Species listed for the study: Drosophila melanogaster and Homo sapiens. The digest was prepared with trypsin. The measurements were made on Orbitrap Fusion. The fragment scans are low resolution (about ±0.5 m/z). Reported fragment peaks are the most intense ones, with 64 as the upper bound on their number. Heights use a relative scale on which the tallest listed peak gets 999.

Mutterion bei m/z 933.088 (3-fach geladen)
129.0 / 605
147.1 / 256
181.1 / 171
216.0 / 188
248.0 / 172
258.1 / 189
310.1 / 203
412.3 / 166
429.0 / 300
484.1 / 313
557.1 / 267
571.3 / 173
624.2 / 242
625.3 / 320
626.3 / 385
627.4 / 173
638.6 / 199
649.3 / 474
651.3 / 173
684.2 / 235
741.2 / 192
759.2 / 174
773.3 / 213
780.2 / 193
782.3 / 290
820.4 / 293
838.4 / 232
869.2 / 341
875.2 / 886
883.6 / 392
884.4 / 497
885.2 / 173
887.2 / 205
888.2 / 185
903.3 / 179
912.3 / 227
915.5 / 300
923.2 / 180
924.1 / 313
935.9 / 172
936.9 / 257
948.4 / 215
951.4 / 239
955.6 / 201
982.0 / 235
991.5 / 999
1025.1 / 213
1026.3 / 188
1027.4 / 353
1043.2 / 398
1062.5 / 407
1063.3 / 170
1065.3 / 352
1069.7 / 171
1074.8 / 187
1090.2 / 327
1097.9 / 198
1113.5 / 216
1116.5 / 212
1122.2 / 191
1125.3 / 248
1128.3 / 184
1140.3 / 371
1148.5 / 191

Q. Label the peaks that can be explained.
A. 147.1 is y1+ +K, 248.0 is y2+ +T, 780.2 is y8+, 884.4 is y17++, 912.3 is y18++ +G, 991.5 is y20++ +AS, 1027.4 is y21++ +A, 1062.5 is y22++ +A, 1097.9 is y23++ +A, 1148.5 is y24++ +T, 773.3 is b17++, 129.0 is y1-H2O+, 875.2 is y27+++ or y17-H2O++, 1125.3 is y11+ or b24++

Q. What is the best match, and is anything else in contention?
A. SSPTETAAAASGGEVDIKTEDSSGDGETK
Chance of being right: 99%

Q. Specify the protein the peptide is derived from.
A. Brahma associated protein 155 kDa (mor, Q9VF03, Drosophila melanogaster), residues 889 to 917.

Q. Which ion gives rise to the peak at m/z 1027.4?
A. At m/z 1027.4: y21++, corresponding to the last 21 residues (AASGGEVDIKTEDSSGDGETK), charge 2+.

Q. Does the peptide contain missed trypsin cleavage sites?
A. It contains 1, located after K18.